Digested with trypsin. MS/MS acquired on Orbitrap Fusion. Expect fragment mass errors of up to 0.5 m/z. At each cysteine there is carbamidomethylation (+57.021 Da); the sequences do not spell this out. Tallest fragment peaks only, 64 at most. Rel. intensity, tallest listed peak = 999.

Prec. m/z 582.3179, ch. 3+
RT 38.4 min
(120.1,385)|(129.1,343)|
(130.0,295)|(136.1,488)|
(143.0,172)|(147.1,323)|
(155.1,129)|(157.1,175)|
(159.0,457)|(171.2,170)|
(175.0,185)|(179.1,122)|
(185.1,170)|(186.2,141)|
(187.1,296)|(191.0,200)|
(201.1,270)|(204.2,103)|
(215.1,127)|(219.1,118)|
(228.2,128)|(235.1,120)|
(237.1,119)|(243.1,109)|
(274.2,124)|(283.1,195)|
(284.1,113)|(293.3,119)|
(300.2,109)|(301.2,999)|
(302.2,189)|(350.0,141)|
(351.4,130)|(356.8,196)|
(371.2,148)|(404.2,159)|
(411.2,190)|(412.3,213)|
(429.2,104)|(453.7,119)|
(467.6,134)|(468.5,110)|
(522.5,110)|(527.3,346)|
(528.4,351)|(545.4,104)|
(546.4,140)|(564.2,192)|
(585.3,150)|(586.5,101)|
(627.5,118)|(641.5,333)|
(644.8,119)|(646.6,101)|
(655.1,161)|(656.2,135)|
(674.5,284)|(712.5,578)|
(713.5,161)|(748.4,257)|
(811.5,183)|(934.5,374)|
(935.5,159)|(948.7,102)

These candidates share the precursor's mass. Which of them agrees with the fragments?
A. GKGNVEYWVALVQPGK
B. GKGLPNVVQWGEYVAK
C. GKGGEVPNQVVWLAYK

A: GKGNVEYWVALVQPGK. Ion types: b and y; matched: 19 for A, 8 for B and 8 for C.

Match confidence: firm
Ions assigned: y(1)-H2O = 129.1, immonium Y = 136.1, y(1) = 147.1, immonium W = 159.0, b(4)++ = 179.1, y(2)-NH3 = 187.1, y(2) = 204.2, a(3) or y(4)++ = 215.1, b(3) = 243.1, b(6)++ = 293.3, y(3) = 301.2, y(4)-H2O = 411.2, y(4)-NH3 = 412.3, y(4) = 429.2, y(5) = 528.4, b(6) = 585.3, y(6) = 641.5, y(7) = 712.5, y(7) M+1 = 713.5, b(7) = 748.4, y(8) = 811.5, b(8) = 934.5, b(8) M+1 = 935.5